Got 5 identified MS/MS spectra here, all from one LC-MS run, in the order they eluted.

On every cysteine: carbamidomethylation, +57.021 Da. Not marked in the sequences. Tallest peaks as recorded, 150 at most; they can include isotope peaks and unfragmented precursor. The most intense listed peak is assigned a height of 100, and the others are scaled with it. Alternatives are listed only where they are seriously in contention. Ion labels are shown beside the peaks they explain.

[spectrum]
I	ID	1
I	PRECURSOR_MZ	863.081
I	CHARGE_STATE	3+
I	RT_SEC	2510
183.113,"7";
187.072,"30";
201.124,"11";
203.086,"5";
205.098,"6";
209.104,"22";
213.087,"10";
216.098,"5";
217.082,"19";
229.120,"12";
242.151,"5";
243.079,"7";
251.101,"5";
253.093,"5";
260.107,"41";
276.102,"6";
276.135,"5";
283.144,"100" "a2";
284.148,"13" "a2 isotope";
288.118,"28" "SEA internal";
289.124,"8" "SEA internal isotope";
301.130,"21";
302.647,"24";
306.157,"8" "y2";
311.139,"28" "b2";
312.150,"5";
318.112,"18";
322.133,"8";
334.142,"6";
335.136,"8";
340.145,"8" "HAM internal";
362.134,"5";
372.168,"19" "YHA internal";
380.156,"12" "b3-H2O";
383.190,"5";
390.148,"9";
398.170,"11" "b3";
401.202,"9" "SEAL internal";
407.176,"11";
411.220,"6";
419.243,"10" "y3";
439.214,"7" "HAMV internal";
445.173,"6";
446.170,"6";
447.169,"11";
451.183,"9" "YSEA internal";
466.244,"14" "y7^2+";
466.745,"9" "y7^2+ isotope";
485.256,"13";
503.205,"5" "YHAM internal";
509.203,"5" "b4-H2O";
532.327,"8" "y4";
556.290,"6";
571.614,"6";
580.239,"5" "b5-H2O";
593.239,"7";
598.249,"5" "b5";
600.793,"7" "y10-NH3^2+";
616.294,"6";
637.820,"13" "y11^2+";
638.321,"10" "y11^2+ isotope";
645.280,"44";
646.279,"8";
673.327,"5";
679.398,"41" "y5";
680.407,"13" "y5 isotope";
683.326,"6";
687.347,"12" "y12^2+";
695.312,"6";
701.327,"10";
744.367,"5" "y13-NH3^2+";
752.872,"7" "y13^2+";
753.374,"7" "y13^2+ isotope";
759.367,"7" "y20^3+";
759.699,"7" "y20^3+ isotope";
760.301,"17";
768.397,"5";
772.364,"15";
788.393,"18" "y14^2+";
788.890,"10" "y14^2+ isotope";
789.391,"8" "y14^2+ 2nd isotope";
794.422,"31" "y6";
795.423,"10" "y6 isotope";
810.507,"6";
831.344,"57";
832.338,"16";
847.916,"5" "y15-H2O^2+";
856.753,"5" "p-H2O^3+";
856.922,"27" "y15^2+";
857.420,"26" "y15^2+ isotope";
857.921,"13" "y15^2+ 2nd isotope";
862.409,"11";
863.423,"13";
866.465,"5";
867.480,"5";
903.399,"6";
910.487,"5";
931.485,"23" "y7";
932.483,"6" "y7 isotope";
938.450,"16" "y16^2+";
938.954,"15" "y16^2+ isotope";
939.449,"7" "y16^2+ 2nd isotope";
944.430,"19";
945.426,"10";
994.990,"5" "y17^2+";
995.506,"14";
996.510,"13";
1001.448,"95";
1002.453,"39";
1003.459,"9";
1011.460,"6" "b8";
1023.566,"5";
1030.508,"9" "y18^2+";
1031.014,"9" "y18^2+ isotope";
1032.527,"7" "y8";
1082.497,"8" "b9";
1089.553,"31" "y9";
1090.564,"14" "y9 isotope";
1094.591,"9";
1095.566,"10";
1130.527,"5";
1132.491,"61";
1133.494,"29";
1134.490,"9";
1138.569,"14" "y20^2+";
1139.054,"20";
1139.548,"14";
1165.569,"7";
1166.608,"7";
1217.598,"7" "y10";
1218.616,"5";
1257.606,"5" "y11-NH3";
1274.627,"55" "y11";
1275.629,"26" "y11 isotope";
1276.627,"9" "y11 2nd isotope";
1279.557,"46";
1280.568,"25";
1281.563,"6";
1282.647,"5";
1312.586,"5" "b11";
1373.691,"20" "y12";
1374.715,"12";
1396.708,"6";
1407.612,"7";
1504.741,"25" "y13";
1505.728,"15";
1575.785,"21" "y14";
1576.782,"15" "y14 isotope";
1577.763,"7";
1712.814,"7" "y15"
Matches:
- FYSEALYHAMVGQGTHDFLLMR isolated at M+1 (99%)

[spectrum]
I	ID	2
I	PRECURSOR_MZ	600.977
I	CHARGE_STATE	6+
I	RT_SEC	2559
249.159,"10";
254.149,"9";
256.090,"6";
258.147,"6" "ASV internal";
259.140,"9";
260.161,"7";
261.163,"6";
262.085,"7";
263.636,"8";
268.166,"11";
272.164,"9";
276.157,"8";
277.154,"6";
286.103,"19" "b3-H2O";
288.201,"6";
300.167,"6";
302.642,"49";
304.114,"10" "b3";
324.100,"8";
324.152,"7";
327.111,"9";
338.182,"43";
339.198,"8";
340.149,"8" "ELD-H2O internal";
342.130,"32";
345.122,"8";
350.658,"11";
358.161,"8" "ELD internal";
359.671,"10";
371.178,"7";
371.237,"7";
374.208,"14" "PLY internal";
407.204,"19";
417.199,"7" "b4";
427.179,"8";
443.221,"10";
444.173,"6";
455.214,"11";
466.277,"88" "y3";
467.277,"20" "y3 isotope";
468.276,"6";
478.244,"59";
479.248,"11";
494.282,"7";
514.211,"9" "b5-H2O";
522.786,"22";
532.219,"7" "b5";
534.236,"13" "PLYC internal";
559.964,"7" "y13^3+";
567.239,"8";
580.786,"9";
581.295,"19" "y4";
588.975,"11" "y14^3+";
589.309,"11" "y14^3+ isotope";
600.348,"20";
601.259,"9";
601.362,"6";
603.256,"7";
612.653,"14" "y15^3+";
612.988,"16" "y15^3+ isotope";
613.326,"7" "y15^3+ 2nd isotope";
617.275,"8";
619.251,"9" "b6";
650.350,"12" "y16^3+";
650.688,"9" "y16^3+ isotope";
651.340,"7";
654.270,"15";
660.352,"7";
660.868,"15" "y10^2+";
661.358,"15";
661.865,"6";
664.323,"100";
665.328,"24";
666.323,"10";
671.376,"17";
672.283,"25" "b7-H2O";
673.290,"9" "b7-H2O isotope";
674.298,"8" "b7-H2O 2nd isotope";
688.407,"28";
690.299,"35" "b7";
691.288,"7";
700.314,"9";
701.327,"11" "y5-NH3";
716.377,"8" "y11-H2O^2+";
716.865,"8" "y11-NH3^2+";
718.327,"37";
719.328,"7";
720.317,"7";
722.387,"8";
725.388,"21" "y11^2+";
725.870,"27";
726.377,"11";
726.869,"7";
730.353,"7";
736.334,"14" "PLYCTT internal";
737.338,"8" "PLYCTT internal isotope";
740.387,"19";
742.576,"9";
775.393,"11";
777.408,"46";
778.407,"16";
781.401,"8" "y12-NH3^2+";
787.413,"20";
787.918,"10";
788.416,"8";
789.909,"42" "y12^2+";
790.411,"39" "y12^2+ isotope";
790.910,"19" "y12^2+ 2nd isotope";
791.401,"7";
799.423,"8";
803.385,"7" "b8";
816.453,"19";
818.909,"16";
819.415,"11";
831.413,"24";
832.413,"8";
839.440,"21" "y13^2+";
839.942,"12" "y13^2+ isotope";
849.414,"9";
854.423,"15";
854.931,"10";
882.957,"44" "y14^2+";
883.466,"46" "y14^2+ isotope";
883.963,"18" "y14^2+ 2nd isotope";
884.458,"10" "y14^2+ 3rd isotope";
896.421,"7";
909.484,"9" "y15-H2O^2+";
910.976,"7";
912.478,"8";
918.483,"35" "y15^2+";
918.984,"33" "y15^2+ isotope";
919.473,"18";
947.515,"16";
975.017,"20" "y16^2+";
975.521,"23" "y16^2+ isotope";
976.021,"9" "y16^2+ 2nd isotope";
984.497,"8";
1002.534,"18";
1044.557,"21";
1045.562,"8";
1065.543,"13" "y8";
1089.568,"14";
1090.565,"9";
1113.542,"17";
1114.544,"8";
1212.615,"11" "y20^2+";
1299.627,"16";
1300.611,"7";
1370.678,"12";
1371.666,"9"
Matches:
- SSELDSALPLYCTTILASVEEVRPHIHDYRK isolated at M+1 (99%)

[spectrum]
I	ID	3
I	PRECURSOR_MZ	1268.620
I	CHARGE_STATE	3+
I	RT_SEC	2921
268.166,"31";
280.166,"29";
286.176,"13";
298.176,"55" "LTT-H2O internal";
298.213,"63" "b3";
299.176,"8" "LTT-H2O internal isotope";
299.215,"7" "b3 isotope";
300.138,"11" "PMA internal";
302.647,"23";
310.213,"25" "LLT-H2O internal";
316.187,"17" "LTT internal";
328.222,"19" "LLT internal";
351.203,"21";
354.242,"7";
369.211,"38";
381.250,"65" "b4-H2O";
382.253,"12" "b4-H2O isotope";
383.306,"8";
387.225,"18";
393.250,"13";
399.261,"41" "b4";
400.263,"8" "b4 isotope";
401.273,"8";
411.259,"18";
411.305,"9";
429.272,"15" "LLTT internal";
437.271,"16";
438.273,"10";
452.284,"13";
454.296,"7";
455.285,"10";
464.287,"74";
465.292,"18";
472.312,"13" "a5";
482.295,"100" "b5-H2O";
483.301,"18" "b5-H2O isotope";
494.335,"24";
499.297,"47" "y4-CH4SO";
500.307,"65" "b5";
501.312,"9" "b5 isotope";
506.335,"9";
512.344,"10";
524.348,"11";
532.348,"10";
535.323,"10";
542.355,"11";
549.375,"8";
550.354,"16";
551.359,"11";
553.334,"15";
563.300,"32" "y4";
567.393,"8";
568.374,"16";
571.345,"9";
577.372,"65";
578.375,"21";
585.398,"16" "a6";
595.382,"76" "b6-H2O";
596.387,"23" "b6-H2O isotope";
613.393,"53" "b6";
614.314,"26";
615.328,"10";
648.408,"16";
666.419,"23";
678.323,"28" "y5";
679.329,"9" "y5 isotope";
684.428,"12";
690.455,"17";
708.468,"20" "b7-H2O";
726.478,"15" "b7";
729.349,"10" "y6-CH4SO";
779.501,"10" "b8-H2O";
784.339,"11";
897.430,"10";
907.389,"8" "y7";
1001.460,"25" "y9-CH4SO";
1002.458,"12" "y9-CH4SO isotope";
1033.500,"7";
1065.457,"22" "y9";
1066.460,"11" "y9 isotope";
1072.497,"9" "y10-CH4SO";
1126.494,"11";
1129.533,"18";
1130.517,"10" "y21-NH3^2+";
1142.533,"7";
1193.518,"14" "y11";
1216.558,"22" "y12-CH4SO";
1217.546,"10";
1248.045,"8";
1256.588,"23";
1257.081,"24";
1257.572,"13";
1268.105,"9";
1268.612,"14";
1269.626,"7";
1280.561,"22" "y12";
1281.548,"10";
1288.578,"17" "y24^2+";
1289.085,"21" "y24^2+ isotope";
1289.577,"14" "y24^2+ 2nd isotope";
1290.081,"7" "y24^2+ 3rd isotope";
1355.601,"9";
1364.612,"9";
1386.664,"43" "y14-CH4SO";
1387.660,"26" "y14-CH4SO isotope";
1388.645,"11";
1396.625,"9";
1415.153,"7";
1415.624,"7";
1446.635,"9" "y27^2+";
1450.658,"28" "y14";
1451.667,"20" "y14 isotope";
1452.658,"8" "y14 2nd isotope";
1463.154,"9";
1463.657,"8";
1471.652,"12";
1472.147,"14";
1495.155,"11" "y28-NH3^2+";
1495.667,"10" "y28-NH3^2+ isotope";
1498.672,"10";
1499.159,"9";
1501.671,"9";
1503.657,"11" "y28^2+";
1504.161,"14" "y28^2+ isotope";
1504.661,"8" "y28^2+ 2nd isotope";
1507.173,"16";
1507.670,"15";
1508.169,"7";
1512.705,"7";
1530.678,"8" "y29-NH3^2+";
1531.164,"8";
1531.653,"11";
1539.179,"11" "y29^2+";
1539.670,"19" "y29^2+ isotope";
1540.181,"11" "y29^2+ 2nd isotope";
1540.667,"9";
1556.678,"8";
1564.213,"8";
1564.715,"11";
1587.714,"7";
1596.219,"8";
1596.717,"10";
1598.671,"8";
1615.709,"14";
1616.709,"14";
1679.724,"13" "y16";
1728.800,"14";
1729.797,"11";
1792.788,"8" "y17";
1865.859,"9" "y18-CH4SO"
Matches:
- ALLTTLLANTNTPMAFAEHLNDGLSGAGTNDDQLM(ox)R isolated at M+1 (85%)
- none of these (15%)

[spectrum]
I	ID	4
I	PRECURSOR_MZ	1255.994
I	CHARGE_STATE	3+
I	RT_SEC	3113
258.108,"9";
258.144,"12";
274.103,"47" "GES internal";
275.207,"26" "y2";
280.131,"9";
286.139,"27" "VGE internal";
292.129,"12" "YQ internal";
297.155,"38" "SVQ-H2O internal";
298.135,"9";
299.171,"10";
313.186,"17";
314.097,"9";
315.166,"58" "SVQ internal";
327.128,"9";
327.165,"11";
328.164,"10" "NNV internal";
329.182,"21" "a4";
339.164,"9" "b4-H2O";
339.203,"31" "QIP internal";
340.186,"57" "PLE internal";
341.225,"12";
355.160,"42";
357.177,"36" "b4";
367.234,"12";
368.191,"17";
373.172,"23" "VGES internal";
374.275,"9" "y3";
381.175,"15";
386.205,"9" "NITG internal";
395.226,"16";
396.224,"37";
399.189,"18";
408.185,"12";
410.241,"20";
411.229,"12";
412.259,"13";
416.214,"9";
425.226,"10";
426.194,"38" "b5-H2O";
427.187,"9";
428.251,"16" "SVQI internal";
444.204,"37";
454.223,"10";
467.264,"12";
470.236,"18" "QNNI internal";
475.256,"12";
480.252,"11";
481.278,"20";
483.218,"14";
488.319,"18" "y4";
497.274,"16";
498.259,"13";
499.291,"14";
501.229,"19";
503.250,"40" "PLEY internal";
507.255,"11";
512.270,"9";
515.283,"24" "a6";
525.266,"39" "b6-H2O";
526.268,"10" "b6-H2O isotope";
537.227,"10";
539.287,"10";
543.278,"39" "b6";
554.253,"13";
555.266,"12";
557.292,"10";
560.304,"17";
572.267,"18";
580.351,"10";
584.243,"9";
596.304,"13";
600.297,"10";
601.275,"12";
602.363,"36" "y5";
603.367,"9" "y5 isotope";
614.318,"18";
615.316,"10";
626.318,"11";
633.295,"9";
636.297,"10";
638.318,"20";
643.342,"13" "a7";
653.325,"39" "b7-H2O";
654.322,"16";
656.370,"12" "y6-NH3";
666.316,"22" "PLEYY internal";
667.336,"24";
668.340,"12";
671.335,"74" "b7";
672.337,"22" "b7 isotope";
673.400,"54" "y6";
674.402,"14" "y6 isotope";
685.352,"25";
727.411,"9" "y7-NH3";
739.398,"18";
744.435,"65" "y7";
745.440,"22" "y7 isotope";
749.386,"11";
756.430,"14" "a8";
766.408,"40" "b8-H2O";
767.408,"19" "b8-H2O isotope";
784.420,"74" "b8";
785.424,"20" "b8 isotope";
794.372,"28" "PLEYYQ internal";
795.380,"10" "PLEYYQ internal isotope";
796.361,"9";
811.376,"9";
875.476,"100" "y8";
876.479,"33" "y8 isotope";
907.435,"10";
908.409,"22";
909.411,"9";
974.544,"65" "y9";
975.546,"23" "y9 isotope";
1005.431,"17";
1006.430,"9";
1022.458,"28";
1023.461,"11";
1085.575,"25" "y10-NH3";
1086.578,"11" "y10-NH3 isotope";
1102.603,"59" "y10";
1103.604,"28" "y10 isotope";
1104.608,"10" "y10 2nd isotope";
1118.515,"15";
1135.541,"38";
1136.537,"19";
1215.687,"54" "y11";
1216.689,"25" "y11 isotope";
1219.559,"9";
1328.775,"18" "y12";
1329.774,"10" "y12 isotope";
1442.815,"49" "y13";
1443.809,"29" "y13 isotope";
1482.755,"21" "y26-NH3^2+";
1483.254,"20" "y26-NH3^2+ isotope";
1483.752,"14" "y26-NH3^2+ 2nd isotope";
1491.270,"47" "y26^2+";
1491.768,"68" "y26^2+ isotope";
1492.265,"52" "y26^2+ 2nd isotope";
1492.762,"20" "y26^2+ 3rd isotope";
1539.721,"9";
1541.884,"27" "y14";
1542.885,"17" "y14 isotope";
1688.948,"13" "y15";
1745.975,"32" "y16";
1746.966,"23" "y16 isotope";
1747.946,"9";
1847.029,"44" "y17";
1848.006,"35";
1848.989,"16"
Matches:
- AVGESVQIPLEYYQNNITGFVNLLQVMAANNVKK isolated at M+1 (98%)

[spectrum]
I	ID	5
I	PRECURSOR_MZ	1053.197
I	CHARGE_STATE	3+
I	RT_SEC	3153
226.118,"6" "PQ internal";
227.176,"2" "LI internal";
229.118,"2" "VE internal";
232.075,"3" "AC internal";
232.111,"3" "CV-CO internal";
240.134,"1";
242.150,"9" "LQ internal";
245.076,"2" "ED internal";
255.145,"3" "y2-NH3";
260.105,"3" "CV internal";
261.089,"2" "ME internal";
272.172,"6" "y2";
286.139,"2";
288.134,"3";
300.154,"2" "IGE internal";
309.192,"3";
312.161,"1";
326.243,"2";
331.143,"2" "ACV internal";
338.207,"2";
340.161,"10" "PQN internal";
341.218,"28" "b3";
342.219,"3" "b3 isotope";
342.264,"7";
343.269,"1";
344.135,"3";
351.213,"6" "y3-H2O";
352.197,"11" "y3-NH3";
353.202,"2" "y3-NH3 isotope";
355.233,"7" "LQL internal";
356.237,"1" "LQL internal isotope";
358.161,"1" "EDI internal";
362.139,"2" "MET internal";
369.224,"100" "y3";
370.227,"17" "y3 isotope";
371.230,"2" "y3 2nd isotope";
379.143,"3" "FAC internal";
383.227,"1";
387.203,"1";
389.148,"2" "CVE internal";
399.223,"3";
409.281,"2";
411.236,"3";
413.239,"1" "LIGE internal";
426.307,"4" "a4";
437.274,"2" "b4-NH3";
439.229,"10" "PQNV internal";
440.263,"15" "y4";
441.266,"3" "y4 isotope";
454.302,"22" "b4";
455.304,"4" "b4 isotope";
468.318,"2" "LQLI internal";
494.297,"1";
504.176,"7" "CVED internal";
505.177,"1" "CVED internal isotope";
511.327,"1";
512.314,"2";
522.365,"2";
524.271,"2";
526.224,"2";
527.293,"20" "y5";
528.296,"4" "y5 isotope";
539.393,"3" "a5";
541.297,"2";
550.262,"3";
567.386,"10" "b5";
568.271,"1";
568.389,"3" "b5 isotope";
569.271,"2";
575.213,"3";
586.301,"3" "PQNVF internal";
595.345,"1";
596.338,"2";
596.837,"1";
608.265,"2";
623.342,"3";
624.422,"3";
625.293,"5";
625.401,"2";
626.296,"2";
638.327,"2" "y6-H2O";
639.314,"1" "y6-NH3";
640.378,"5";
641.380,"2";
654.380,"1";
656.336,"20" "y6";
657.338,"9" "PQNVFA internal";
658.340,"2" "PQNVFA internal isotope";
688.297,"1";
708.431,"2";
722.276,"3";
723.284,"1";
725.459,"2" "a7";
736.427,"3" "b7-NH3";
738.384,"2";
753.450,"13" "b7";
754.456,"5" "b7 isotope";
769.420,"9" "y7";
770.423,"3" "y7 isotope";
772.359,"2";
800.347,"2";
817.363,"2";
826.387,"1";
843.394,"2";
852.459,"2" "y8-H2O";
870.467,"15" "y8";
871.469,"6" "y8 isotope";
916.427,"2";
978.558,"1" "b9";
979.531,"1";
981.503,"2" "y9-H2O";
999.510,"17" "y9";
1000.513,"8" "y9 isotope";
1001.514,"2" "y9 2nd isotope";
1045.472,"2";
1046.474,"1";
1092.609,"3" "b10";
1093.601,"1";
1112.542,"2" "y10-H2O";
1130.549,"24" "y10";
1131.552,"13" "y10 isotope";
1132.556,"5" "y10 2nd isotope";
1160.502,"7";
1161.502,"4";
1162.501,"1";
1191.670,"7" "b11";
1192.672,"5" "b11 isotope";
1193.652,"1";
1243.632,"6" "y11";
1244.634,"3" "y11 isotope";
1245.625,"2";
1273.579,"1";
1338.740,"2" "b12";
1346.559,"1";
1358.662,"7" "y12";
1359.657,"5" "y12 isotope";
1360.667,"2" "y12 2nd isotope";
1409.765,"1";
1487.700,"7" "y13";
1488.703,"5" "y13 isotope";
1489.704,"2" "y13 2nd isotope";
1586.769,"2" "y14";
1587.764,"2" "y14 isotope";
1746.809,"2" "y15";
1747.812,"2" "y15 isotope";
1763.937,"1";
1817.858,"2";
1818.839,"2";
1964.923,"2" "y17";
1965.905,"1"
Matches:
- VLQLIGEPQNVFACVEDIMETLESAPPR isolated at M+2 (99%)

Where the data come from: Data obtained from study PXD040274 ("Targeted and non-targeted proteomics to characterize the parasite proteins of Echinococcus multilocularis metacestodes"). This one is from Echinococcus multilocularis. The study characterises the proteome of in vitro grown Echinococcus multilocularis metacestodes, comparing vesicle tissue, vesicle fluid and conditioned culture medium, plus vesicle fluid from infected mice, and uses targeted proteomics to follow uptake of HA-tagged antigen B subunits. Recorded for this sample: material: metacestode vesicle tissue; method: nanoLC C18, Q Exactive, data-dependent label-free. Proteolytic enzyme: trypsin. Dissociation method: HCD.